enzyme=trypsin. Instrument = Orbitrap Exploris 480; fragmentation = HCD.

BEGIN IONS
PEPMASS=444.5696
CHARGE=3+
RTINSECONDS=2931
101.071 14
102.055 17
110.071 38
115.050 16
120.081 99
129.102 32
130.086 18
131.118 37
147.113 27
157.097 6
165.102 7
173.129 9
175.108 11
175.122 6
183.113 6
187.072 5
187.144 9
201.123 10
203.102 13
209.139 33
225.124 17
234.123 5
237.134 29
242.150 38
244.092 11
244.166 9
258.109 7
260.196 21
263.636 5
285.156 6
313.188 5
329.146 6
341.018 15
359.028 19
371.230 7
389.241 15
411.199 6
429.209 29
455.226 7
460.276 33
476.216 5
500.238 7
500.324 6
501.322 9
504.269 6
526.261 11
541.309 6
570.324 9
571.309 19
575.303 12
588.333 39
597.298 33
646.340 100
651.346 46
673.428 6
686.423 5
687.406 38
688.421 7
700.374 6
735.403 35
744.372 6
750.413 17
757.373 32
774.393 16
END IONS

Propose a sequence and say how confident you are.
AKNDPAFQAELK
Probability: 0.99

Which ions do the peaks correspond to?
101.071 -> imm Q | 102.055 -> imm E | 120.081 -> imm F | 129.102 -> y1-H2O | 130.086 -> y1-NH3 | 147.113 -> y1 | 183.113 -> b2-NH3 | 260.196 -> y2 | 263.636 -> b5 2+ | 329.146 -> int. QAE | 371.230 -> y3-H2O | 389.241 -> y3 | 411.199 -> b4-H2O | 429.209 -> b4 | 455.226 -> int. KNDP | 460.276 -> y4 | 476.216 -> int. FQAE | 526.261 -> b5 | 570.324 -> y5-H2O | 571.309 -> y5-NH3 | 588.333 -> y5 | 597.298 -> b6 | 735.403 -> y6 | 744.372 -> b7

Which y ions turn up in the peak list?
y1, y2, y3, y4, y5 and y6.

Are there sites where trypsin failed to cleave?
Yes; the enzyme missed 1, after K2.

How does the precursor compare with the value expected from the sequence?
Taking 444.5700 as the calculated m/z, the error equals -0.9 ppm.